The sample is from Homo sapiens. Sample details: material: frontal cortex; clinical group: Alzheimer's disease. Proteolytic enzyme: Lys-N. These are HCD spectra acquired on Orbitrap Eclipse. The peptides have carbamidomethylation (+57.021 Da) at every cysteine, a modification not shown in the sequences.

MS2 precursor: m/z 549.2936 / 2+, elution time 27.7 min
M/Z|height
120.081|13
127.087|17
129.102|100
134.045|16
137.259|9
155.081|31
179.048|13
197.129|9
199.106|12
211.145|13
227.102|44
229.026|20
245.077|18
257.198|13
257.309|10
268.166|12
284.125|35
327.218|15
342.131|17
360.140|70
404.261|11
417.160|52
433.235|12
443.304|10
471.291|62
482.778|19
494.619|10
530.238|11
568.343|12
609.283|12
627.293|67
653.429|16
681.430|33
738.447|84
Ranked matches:
* KKDVPLGPED: secure
Elemental formula: C48H80N12O17
Matched intensity: 75%
Cleavages seen: 6 of 9
From protein: Neurofascin (NFASC, O94856)
Species: Homo sapiens
Precursor neutral mass: 1096.573 Da
Peak annotations:
127.087: int(GP-CO)
134.045: y1+
155.081: int(GP)
197.129: int(VP)
199.106: int(PE-CO)
211.145: int(PL)
227.102: int(PE)
245.077: y2-H2O+
257.198: b2+
268.166: int(PLG)
284.125: int(GPE)
342.131: y3-H2O+
360.140: y3+
417.160: y4+
471.291: b4+
482.778: b9++
530.238: y5+
568.343: b5+
609.283: y6-H2O+
627.293: y6+
653.429: a6+
681.430: b6+
738.447: b7+